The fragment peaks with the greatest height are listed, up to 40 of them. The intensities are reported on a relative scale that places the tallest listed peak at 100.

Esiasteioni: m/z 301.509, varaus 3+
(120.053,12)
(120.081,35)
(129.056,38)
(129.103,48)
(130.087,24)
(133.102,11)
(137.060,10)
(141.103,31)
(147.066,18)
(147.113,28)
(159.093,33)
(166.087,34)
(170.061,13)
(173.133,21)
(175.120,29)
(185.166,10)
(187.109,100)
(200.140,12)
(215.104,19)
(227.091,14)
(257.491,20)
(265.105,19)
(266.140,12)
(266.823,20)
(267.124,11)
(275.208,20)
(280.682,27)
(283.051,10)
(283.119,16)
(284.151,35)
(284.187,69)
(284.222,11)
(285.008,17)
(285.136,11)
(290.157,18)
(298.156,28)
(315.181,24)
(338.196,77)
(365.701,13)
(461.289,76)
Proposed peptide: NIDVWKK (confidence 0.99)
Chemical formula: C42H67N11O11; Calculated mass: 901.5022 Da; Bonds covered: 5 of 6; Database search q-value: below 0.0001; Protein match: RNA cytosine C(5)-methyltransferase NSUN2 (NSUN2, Q08J23)
Ion assignments: 147.113 is y1, 275.208 is y2, 461.289 is y3, 280.682 is y4++, 338.196 is y5++, 129.103 is y1-H2O, 130.087 is y1-NH3, 200.140 is a2, 159.093 is imm. W

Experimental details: This one is from Homo sapiens. Sample conditions: material: conditioned medium; extract: GFP-trap immunoprecipitation after DTBP cross-linking. The protein sample was treated with trypsin for digestion. Instrument and fragmentation method: Q Exactive HF, HCD.